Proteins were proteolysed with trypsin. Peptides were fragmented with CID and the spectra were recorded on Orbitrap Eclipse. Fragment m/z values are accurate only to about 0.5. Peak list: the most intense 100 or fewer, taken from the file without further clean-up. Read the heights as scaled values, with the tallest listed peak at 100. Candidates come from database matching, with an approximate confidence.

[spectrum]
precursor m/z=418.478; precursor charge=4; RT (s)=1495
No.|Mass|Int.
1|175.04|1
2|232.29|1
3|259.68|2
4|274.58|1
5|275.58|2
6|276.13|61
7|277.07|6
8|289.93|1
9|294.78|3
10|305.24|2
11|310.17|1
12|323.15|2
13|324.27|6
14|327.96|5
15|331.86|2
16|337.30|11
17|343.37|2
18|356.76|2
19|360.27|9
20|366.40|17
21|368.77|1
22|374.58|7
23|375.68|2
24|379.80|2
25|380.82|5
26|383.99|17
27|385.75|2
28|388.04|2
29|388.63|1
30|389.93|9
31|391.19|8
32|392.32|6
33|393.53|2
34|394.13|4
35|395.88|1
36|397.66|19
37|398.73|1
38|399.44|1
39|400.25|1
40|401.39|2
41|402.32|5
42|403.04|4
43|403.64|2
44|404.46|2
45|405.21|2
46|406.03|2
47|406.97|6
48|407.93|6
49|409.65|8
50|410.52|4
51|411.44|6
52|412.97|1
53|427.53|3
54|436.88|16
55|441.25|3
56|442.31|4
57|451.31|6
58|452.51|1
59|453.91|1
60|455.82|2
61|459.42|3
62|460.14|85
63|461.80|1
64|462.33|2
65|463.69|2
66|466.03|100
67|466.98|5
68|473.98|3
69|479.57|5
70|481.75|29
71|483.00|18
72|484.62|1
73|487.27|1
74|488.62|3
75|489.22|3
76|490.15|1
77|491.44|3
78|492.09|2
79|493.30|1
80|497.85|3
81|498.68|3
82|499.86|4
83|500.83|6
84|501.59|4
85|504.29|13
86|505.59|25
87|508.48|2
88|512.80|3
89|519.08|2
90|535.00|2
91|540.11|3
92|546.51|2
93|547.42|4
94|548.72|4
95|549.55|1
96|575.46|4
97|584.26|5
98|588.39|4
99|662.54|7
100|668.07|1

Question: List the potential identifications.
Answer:
  [TMTpro]-GREPGAHSALDTR 99%

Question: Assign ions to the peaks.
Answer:
  276.13 y2
  337.30 b7+++
  366.40 b8+++
  389.93 b9+++
  436.88 b6++
  466.03 b11+++
  504.29 y4
  505.59 b7++

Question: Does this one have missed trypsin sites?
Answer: 1, located after R2.

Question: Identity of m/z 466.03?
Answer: The peak at m/z 466.03 is the ion b11+++, which here means the first 11 residues (GREPGAHSALD), charge 3+.